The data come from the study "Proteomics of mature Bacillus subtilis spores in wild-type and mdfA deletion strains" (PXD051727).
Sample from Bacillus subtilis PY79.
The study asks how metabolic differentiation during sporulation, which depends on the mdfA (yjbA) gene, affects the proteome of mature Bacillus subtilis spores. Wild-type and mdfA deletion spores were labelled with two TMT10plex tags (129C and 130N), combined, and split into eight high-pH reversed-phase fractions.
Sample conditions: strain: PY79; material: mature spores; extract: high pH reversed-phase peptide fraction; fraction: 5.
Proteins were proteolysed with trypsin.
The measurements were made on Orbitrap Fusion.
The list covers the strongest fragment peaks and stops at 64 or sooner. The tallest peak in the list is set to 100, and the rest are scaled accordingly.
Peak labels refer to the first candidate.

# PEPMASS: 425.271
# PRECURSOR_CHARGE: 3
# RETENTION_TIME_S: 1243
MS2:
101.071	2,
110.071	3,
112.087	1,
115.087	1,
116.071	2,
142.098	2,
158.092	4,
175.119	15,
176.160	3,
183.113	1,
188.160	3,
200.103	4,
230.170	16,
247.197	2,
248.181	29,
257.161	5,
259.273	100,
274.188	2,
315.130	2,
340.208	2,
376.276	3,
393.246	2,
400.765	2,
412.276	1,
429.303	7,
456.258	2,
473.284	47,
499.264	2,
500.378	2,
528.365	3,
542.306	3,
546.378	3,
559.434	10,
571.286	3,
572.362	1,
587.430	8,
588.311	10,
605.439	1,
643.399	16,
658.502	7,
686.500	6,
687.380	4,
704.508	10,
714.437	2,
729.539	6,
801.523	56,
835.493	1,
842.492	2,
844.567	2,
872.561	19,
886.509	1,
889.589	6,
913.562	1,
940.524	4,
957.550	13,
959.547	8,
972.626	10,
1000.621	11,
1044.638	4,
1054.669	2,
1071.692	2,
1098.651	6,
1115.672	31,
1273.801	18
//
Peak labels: 175.119 [y1 +R]; 274.188 [y2 +V]; 473.284 [y4 +AQ]; 588.311 [y5 +N(deam)]; 687.380 [y6 +V]; 587.430 [b1 +(tmt)-K(tmt)]; 686.500 [b2 +V]; 801.523 [b3 +N(deam)]; 872.561 [b4 +A]; 1000.621 [b5 +Q]; 158.092 [y1-NH3]; 257.161 [y2-NH3]; 456.258 [y4-NH3]; 571.286 [y5-NH3]; 559.434 [a1]; 658.502 [a2]; 844.567 [a4]; 972.626 [a5]; 1273.801 [precursor]; 315.130 [internal-N(deam)AQ]; 101.071 [imm Q]; 112.087 [imm R-NH3]; 230.170 [whole tag]
Ranked matches:
1. (tmt)-K(tmt)VN(deam)AQVR - 99%
Modified residues: a TMT 6/10/11-plex tag on the N-terminus, a TMT 6/10/11-plex tag on K1 and deamidation on N3
Calculated monoisotopic mass: 1272.7920 Da
Explained intensity: 46%
Protein match: Pyridoxal 5'-phosphate synthase subunit PdxS (pdxS, P37527)
Location: 166-172
Measured neutral mass: 1272.791 Da
Residues the ladder does not order: none